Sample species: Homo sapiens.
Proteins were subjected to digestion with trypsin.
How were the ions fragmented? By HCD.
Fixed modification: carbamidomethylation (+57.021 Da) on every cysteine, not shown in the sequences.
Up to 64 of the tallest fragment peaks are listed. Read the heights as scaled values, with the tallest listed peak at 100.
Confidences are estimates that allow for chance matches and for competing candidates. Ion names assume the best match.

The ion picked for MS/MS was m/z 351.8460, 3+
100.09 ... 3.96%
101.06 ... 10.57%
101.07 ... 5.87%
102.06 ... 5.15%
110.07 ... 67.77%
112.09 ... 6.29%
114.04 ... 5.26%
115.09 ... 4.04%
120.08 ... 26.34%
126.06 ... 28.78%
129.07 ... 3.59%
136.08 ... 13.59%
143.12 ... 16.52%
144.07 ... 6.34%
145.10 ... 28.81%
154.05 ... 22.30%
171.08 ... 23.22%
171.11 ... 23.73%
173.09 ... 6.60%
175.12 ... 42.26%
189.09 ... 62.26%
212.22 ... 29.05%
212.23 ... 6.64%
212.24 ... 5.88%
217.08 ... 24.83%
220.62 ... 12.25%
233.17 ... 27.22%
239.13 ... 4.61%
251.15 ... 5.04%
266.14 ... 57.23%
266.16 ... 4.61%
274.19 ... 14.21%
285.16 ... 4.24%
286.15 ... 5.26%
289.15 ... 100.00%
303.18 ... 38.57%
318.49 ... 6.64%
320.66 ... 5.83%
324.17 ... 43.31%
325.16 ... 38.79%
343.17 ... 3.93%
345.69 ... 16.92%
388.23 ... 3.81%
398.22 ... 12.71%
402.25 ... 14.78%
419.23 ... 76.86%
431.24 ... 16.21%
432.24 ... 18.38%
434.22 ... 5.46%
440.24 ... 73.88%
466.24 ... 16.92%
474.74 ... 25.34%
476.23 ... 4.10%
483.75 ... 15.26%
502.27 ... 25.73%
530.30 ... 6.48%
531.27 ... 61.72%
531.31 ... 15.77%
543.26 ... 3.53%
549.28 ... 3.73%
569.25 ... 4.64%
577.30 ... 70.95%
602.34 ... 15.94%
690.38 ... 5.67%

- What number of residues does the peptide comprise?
  It has 8 residues.

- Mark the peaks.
  175.12 y1 +R, 303.18 y2 +Q, 440.24 y3 +H, 220.62 y3^2, 577.30 y4 +H, 289.15 y4^2, 690.38 y5 +I, 345.69 y5^2, 419.23 y6^2 +F, 483.75 y7^2 +E, 217.08 b2 +SE, 286.15 y2-17, 474.74 y7-18^2, 189.09 a2, 251.15 internal IH, 398.22 internal FIH, 101.07 Q immonium, 102.06 E immonium, 110.07 H immonium, 112.09 R-17 immonium, 120.08 F immonium

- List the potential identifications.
  SEFIHHQR
P(correct): 99%
Could also be: none close

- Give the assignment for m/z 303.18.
  m/z 303.18, ion y2, the last 2 residues (QR), charge 1+.

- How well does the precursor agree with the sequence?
  The theoretical m/z is 351.8457, which gives an error of +0.9 ppm.

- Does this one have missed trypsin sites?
  No.